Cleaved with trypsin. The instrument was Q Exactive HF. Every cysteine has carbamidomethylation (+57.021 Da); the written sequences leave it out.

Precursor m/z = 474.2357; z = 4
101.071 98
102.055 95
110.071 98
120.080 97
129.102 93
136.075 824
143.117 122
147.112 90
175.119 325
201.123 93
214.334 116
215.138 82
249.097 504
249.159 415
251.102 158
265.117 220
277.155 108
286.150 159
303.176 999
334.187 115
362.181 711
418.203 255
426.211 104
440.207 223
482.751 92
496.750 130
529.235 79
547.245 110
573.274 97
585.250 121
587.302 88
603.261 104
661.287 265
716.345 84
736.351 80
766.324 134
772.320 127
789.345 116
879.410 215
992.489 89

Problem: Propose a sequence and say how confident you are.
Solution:
  LYEGAHAHILQNEDQR - secure

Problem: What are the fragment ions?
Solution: {"y1": 175.12, "y2": 303.18, "y3": 418.20, "y4": 547.25, "y5": 661.29, "y6": 789.35, "b2": 277.16, "b8": 879.41, "b8++": 440.21, "b9": 992.49, "b9++": 496.75, "y2-NH3": 286.15, "y4-H2O": 529.24, "y4-H2O++": 265.12, "y6-NH3": 772.32, "y13-NH3++": 736.35, "a2": 249.16, "immonium Q": 101.07, "immonium E": 102.06, "immonium H": 110.07, "immonium Y": 136.08}

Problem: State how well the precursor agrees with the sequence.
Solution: Error +0.4 ppm vs. calculated m/z 474.2355.

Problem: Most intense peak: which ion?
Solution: m/z 303.176 is labelled y2, which refers to the last 2 residues (QR), charge 1+.